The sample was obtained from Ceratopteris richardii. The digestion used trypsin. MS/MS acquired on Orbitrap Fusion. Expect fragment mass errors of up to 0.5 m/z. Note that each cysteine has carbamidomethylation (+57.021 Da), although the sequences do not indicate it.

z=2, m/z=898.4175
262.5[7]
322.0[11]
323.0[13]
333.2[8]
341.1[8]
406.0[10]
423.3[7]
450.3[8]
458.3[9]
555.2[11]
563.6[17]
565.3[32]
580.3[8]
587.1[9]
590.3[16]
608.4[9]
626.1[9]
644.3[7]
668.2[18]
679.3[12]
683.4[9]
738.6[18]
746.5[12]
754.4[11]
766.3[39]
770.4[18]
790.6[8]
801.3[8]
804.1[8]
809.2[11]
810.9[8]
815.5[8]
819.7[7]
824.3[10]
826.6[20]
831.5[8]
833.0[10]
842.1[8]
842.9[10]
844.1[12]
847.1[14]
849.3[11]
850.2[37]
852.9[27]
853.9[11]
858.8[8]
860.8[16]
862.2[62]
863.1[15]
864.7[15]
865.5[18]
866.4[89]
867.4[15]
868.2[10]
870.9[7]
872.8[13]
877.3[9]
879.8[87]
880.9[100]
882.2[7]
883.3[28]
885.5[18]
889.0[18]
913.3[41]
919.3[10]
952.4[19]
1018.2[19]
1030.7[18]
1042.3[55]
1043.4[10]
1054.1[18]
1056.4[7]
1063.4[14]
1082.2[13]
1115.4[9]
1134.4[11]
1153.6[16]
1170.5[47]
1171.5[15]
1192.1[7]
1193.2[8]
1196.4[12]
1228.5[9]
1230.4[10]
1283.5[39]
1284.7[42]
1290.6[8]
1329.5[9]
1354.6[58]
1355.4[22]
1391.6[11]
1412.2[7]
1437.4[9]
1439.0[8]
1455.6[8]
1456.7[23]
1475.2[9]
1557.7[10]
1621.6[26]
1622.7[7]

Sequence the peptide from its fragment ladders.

The precursor sits at m/z 898.4175 with charge 2+, so the neutral mass is 1794.820 Da.

y series | from C-terminus | start H2O + H+ (19.018):
y2 322.0: +303.0 = a gap that fits F + R, or M(+15.99) + R (order open)
y ion 450.3: +128.3 = a gap that fits K/Q, or A + G (order open)
y ion 565.3: +115.0 = D
y ion 679.3: +114.0 = N
y ion 766.3: +87.0 = S
y ion 913.3: +147.0 = perhaps F, or M(+15.99)
y ion 1042.3: +129.0 = E
y ion 1170.5: +128.2 = K/Q
y ion 1283.5: +113.0 = L/I
y ion 1354.6: +71.1 = A
y ion 1455.6: +101.0 = T
Between the last y ion and the whole peptide (MH+): 340.2 = unidentified residues

Beginning at a proton (1.007), read the b ions from the N-terminus:
b ion 341.1: +340.1 = unidentified residues
b ion 754.4: +413.3 = unidentified residues
b ion 883.3: +128.9 = E
b ion 1621.6: +738.3 = unidentified residues
Taking water and the last b ion from MH+ leaves 156.2 = R

The complement of y 322.0 lies 146.8 from b 1621.6: F

From these steps alone: [340.1 Da]TAL(K/Q)E[147.0 Da]SND[128.3 Da]FR. Leu and Ile weigh the same, so both are written L.

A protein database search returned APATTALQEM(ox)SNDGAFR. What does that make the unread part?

The gap of 340.1 is APAT, calculated 340.175.
The gap of 147.0 is M(ox), calculated 147.035.
The gap of 128.3 is GA, calculated 128.059.
Total: 1794.821 Da calculated, 1794.820 Da from the precursor.

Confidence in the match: high, 99%
What each peak is: 322.0 -> y2; 450.3 -> y4; 565.3 -> y5; 679.3 -> y6; 766.3 -> y7; 913.3 -> y8; 1042.3 -> y9; 1170.5 -> y10; 1283.5 -> y11; 1354.6 -> y12; 1455.6 -> y13; 341.1 -> b4; 754.4 -> b8; 883.3 -> b9; 1621.6 -> b16; 866.4 -> b9-NH3; 1329.5 -> b13-NH3; 1456.7 -> b15-H2O; 867.4 -> b9-NH3 M+1; 1043.4 -> y9 M+1; 1171.5 -> y10 M+1; 1622.7 -> b16 M+1